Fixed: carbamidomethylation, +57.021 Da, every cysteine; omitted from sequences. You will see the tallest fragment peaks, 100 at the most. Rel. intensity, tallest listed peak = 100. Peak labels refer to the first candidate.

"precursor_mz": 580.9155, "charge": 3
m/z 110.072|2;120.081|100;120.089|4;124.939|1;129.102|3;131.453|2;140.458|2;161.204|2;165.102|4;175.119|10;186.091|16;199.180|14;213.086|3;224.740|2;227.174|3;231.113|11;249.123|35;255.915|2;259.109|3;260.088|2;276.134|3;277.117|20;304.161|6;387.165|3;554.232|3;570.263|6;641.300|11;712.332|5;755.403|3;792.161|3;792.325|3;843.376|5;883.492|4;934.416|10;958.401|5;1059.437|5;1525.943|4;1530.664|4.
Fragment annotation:
110.07,H immonium
120.08,F immonium
175.12,y1
249.12,a2
259.11,b2-H2O
276.13,internal-FQ
277.12,b2
304.16,y2
570.26,y4
641.30,y5
712.33,y6
843.38,y7
958.40,y8
Rank 1: FEEFQTDMAAHEER isolated at M+1
Estimated probability: 90%
Modified residues: none | Chemical formula: C74H106N20O27S | Calculated monoisotopic mass: 1738.7257 Da | Bonds covered: 8 of 13 | Protein match: Spectrin alpha chain, non-erythrocytic 1 (SPTAN1, Q13813) | Protein positions: 191-204 | Species: Homo sapiens | Order not fixed by the main ion series: F1-E2, E3-T6, H11-E12

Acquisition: The biological source of the sample is Homo sapiens. Digested with trypsin. Ion dissociation was performed by HCD.